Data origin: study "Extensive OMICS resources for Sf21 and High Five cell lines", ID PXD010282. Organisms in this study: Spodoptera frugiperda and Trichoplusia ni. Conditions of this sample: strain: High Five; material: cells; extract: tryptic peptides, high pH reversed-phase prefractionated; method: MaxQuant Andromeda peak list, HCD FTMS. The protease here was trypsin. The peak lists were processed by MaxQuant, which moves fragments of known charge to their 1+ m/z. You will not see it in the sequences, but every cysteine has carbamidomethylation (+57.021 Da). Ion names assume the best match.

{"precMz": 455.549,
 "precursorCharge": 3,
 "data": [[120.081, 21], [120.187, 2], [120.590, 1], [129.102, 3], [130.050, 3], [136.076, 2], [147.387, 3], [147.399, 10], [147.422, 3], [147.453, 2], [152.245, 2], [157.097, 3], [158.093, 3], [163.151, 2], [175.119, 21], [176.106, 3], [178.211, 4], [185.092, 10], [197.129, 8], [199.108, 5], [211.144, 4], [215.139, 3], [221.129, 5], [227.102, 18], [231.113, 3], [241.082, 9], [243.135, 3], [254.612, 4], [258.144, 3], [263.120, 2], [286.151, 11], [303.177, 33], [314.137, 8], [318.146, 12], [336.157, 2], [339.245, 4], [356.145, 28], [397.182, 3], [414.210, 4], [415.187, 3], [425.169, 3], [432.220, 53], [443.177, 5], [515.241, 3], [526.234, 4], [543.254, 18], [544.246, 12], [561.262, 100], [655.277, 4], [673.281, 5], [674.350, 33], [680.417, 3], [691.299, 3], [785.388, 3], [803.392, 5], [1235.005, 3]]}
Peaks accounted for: 175.12 -> y(1) +R, 303.18 -> y(2) +Q, 432.22 -> y(3) +E, 561.26 -> y(4) +E, 674.35 -> y(5) +L, 803.39 -> y(6) +E, 515.24 -> y(8) 2+ +PE, 336.16 -> b(3) +FTS, 691.30 -> b(6) +PEE, 158.09 -> y(1)-NH3, 286.15 -> y(2)-NH3, 414.21 -> y(3)-H2O, 415.19 -> y(3)-NH3, 543.25 -> y(4)-H2O, 785.39 -> y(6)-H2O, 231.11 -> b(2)-H2O, 318.15 -> b(3)-H2O, 544.25 -> b(5)-H2O, 673.28 -> b(6)-H2O, 221.13 -> a(2), 157.10 -> int. SP-CO, 185.09 -> int. SP, 199.11 -> int. PE-CO, 215.14 -> int. EL-CO, 227.10 -> int. PE, 243.14 -> int. EL, 314.14 -> int. SPE, 356.15 -> int. PEE, 443.18 -> int. SPEE, 120.08 -> F immonium
Shortlist:
1. FTSPEELEEQR, very strong
Mods: none; Matched intensity: 82%; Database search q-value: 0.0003